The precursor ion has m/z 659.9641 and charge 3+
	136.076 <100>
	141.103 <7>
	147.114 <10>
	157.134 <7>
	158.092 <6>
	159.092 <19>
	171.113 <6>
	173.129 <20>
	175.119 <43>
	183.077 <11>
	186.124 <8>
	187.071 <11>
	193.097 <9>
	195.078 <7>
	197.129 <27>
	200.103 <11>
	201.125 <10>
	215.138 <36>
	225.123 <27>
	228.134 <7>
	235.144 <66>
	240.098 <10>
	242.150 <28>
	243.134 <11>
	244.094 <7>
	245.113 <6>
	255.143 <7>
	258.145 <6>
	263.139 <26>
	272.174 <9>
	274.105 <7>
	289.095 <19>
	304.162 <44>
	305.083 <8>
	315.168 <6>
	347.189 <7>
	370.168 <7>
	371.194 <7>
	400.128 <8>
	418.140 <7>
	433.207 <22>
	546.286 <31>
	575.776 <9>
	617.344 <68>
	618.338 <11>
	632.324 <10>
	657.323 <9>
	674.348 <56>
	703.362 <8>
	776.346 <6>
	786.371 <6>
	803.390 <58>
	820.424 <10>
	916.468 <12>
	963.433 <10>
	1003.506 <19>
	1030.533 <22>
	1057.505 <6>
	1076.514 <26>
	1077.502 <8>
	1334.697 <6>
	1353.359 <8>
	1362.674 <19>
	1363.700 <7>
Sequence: EIEC[Carbamidomethyl]QEGESLEQLEER (99%)
Formula: C79H128N22O35S
Precursor mass error: +3.6 ppm
Matched intensity: 36%
Protein match: Phosphoribosylglycinamide formyltransferase (SMACR_01524, A0A8S8ZE10)
Residues: 189-204
Species: Sordaria macrospora
Observed mass: 1976.870 Da
Residues whose order the peaks leave open: E1-I2, E3-E8
Identified fragments:
	136.076 <100> <?>
	141.103 <7> <?>
	147.114 <10> <?>
	157.134 <7> <?>
	158.092 <6> <y1-NH3>
	159.092 <19> <?>
	171.113 <6> <?>
	173.129 <20> <?>
	175.119 <43> <y1>
	183.077 <11> <?>
	186.124 <8> <?>
	187.071 <11> <?>
	193.097 <9> <?>
	195.078 <7> <?>
	197.129 <27> <?>
	200.103 <11> <?>
	201.125 <10> <?>
	215.138 <36> <a2>
	225.123 <27> <b2-H2O>
	228.134 <7> <?>
	235.144 <66> <?>
	240.098 <10> <?>
	242.150 <28> <?>
	243.134 <11> <b2>
	244.094 <7> <?>
	245.113 <6> <?>
	255.143 <7> <?>
	258.145 <6> <?>
	263.139 <26> <?>
	272.174 <9> <?>
	274.105 <7> <int GES>
	289.095 <19> <?>
	304.162 <44> <y2>
	305.083 <8> <?>
	315.168 <6> <?>
	347.189 <7> <?>
	370.168 <7> <?>
	371.194 <7> <int LEQ>
	400.128 <8> <int EC[Carbamidomethyl]Q-H2O>
	418.140 <7> <int EC[Carbamidomethyl]Q>
	433.207 <22> <y3>
	546.286 <31> <y4>
	575.776 <9> <?>
	617.344 <68> <?>
	618.338 <11> <?>
	632.324 <10> <?>
	657.323 <9> <y5-NH3>
	674.348 <56> <y5>
	703.362 <8> <?>
	776.346 <6> <?>
	786.371 <6> <y6-NH3>
	803.390 <58> <y6>
	820.424 <10> <?>
	916.468 <12> <y7>
	963.433 <10> <?>
	1003.506 <19> <y8>
	1030.533 <22> <?>
	1057.505 <6> <?>
	1076.514 <26> <?>
	1077.502 <8> <?>
	1334.697 <6> <?>
	1353.359 <8> <?>
	1362.674 <19> <?>
	1363.700 <7> <?>

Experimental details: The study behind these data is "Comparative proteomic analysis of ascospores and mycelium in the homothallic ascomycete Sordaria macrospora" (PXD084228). The sample was taken from Sordaria macrospora. Proteolysis was carried out with trypsin. Recorded with HCD fragmentation (instrument: Q Exactive HF).